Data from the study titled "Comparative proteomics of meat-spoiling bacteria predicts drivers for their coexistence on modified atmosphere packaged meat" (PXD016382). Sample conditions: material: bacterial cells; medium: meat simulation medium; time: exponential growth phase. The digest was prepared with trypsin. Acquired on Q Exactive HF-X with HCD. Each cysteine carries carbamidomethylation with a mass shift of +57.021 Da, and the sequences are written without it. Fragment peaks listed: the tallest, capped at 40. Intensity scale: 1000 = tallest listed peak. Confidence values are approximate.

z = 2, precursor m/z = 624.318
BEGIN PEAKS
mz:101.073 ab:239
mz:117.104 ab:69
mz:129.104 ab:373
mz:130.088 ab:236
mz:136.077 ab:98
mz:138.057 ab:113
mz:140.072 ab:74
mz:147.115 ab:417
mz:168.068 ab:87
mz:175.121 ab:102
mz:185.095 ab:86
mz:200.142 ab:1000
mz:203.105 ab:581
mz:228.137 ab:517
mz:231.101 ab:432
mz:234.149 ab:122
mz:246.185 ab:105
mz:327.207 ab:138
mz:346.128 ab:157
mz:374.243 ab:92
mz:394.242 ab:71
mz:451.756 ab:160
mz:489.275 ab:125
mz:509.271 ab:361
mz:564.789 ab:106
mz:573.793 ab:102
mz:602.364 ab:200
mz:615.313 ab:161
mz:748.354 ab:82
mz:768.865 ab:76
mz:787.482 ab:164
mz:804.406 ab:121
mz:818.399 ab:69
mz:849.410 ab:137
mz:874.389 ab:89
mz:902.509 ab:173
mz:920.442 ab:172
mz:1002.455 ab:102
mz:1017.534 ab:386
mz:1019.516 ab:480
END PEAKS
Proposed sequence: TEDN(deam)GKLDQVK 0.99
Mods: deamidation on N4
Chemical formula: C51H86N14O22
Monoisotopic mass: 1246.6041 Da
Intensity explained: 76%
Cleavages seen: 9 of 10
Organism: Carnobacterium divergens
Measured neutral mass: 1246.621 Da
Fragment assignments: imm Q 101.073, y1-H2O 129.104, y1-NH3 130.088, y1 147.115, QV-CO internal 200.142, a2 203.105, QV internal 228.137, b2 231.101, y2 246.185, b3 346.128, y3 374.243, y7^2 394.242, y8^2 451.756, y4 489.275, y9^2 509.271, y10-H2O^2 564.789, y10^2 573.793, y5 602.364, parent-H2O^2 615.313, y7 787.482, b8 874.389, y8 902.509, b9 1002.455, y9 1017.534